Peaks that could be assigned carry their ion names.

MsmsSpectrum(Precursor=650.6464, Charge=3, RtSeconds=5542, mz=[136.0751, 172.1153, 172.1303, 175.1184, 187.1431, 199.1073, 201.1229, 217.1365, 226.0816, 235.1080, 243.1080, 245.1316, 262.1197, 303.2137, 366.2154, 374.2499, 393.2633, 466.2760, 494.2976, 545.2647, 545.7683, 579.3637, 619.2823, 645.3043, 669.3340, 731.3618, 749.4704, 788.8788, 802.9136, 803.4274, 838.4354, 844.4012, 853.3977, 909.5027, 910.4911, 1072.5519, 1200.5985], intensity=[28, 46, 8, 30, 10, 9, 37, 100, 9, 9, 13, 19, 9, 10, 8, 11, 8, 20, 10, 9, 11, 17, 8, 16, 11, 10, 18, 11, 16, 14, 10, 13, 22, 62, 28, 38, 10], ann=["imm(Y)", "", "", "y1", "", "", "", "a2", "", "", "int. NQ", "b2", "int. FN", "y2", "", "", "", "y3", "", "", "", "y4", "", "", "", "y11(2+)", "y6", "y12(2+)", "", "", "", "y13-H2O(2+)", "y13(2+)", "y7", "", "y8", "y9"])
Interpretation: MIEDFNQYC[Carbamidomethyl]VALYKR
Assignment confidence: 99%
Runners-up: -
Modified residues: carbamidomethylation on C9 | Calculated monoisotopic mass: 1948.9175 Da | Intensity explained: 60% | Bond coverage: 11 of 14 | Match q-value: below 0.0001 | Protein: Aryl-phospho-beta-d-glucosidase (BATR1942_20385, A0ABM5M498) | Position in protein: 143-157 | Protein's organism: Bacillus atrophaeus | Residues whose order the peaks leave open: M1-I2, F5-N6, V10-A11

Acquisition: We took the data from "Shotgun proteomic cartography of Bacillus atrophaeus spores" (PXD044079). Taxon: Bacillus atrophaeus ATCC 9372. Experimental condition: strain: ATCC 9372; material: spores; extract: SDS-PAGE single band, trypsin digest. Protease: trypsin. The experiment used Q Exactive HF as its mass spectrometer.